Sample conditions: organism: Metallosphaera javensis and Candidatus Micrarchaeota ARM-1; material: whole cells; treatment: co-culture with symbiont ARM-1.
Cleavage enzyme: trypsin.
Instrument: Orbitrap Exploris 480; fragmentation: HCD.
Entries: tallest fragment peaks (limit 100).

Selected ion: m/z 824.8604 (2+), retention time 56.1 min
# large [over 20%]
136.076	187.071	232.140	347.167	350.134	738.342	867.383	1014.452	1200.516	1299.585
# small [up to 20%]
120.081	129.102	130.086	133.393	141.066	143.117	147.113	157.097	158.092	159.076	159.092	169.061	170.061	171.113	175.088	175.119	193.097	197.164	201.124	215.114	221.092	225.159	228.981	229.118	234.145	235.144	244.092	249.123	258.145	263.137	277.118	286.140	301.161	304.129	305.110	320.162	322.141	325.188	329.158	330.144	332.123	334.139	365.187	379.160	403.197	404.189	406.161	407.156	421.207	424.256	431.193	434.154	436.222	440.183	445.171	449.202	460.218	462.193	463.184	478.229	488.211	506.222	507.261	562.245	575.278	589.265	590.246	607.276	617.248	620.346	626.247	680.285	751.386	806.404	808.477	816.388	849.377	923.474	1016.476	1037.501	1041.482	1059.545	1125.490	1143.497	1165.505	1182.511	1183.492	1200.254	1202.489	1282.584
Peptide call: EGYVGEFEYIDDGR - 0.99
Mods: none
Elemental formula: C73H101N17O27
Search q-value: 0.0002
Precursor neutral mass: 1647.706 Da
Assignments: imm. F at 120.081, int(VG-28) at 129.102, imm. Y at 136.076, int(VG) at 157.097, y1-17 at 158.092, a2 at 159.076, b2-18 at 169.061, y1 at 175.119, b2 at 187.071, int(GY-28) at 193.097, int(ID-28) at 201.124, y2-17 at 215.114, int(GY) at 221.092, int(ID) at 229.118, y2 at 232.140, int(YV-28) at 235.144, int(EF-28) at 249.123, int(YV) at 263.137, int(EF) at 277.118, int(VGE) at 286.140, int(GYV) at 320.162, a3 at 322.141, y3-18 at 329.158, y3-17 at 330.144, b3-18 at 332.123, int(GEF) at 334.139, y3 at 347.167, b3 at 350.134, int(EFE) at 406.161, a4 at 421.207, b4-18 at 431.193, int(FEY) at 440.183, y4-17 at 445.171, b4 at 449.202, y4 at 462.193, int(GEFE) at 463.184, a5 at 478.229, b5-18 at 488.211, b5 at 506.222, y5 at 575.278, y6 at 738.342, y7-18 at 849.377, y7 at 867.383, y8 at 1014.452, y9-18 at 1125.490, y9 at 1143.497, y10-18 at 1182.511, y10-17 at 1183.492, y10 at 1200.516, y11 at 1299.585
Likely also present: AAWM[Oxidation]MDREPNSDETAMLAAMSK (3+), giving y1 at 147.113, y2 at 234.145, y3 at 365.187, y4 at 436.222, y5 at 507.261, y6 at 620.346, y7 at 751.386, y9 at 923.474